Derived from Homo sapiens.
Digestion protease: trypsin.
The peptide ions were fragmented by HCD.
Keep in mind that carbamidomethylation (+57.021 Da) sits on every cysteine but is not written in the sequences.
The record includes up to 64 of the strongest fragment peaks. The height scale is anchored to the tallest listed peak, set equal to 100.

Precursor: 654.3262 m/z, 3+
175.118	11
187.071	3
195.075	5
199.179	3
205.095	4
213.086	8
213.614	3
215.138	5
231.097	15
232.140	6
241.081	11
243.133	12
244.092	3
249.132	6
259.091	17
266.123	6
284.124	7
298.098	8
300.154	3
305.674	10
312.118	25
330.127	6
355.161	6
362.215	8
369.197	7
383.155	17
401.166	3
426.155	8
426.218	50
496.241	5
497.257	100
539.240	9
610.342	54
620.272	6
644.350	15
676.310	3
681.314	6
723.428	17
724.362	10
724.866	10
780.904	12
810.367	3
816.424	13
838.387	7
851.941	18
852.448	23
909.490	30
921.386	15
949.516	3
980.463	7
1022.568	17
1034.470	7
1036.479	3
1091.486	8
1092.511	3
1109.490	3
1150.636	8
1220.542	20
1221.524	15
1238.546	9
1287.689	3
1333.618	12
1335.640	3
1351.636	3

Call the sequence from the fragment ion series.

Neutral mass 1959.957 Da (precursor m/z 654.3262, 3+).

y ions: C-terminus first, starting mass water plus a proton (19.018):
y1 175.118: +156.100 = R
y2 232.140: +57.022 = G
y3 369.197: +137.057 = H
y4 426.218: +57.021 = G
y5 497.257: +71.039 = A
y6 610.342: +113.085 = L/I
y7 723.428: +113.086 = L/I
y? 909.490: +186.062 = a mass that would fit W, or A + D, or E + G
y? 1022.568: +113.078 = L/I
y? 1150.636: +128.068 = Q
y? 1287.689: +137.053 = H
From the last y ion up to MH+: 673.28 = unidentified residues

Here is the b series, read from the N-terminus and starting from a proton (1.007):
b2 259.091: +258.084 = maybe E + E
b3 330.127: +71.036 = A
b4 401.166: +71.039 = A
b? 1109.490: +708.324 = unidentified residues
b? 1238.546: +129.056 = E
b? 1351.636: +113.090 = L/I

From b 401.166, y 1287.689 and the neutral mass: 273.12 = a mass that would fit C(+57.02) + L/I, or S + W
From b 1109.490, y 909.490 and the neutral mass: 57.01 = G

These steps get as far as [258.084 Da]AA[273.12 Da]HQLGELLAGHGR, leaving the gaps open. Read L as L or I.

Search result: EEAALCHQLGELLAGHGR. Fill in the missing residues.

258.084 = EE (calculated 258.085)
273.12 = LC[Carbamidomethyl] (calculated 273.115)
Its calculated mass is 1959.958 Da, and the precursor gives 1959.957.

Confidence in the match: 99%
Fragment assignments: y1 (175.118); int GE (187.071); y4²⁺ (213.614); int EL-CO (215.138); a2 (231.097); y2 (232.140); b2-H2O (241.081); int EL (243.133); y5²⁺ (249.132); b2 (259.091); int HQ (266.123); int CH (298.098); int LGE (300.154); y6²⁺ (305.674); b3-H2O (312.118); b3 (330.127); y7²⁺ (362.215); y3 (369.197); b4-H2O (383.155); b4 (401.166); int CHQ (426.155); y4 (426.218); b5-H2O (496.241); y5 (497.257); int LCHQ (539.240); y6 (610.342); y12²⁺ (644.350); b12²⁺ (676.310); y7 (723.428); y13²⁺ (724.362); y13²⁺ M+1 (724.866); y14²⁺ (780.904); y15²⁺ (816.424); y16²⁺ (851.941); y16²⁺ M+1 (852.448); y9 (909.490); b8-H2O (921.386); y10 (1022.568); b9-H2O (1034.470); b10-H2O (1091.486); b10 (1109.490); y11 (1150.636); b11-H2O (1220.542); b11-NH3 (1221.524); b11 (1238.546); y12 (1287.689); b12-H2O (1333.618); b12 (1351.636)